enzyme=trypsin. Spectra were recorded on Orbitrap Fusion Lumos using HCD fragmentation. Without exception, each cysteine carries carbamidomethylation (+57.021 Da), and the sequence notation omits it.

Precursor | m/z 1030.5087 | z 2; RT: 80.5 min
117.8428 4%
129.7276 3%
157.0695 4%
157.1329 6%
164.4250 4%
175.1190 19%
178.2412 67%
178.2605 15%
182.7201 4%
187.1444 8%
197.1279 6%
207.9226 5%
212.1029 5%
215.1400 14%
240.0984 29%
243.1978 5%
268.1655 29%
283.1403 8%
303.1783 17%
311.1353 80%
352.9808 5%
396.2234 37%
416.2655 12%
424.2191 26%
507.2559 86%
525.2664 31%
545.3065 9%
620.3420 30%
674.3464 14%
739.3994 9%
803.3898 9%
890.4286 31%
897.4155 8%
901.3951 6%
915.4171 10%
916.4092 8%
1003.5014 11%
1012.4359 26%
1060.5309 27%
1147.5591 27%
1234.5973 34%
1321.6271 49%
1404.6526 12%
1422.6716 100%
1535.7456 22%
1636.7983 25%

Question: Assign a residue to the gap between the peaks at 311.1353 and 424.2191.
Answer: The step is 113.0838; leucine or isoleucine (L/I) has residue mass 113.0841 and matches it.

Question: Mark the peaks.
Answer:
175.1190: y1
303.1783: y2
416.2655: y3
545.3065: y4
674.3464: y5
803.3898: y6
890.4286: y7
1003.5014: y8
1060.5309: y9
1147.5591: y10
1234.5973: y11
1321.6271: y12
1422.6716: y13
1535.7456: y14
1636.7983: y15
240.0984: b2
311.1353: b3
424.2191: b4
525.2664: b5
739.3994: b7
1404.6526: y13-H2O
507.2559: b5-H2O
620.3420: b6-H2O
212.1029: a2
283.1403: a3
396.2234: a4
187.1444: int IT-CO
197.1279: int IT-H2O
215.1400: int IT

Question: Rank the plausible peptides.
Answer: (pyro)-QQAITITSSSGLSEEEIQR
Probability correct: 99%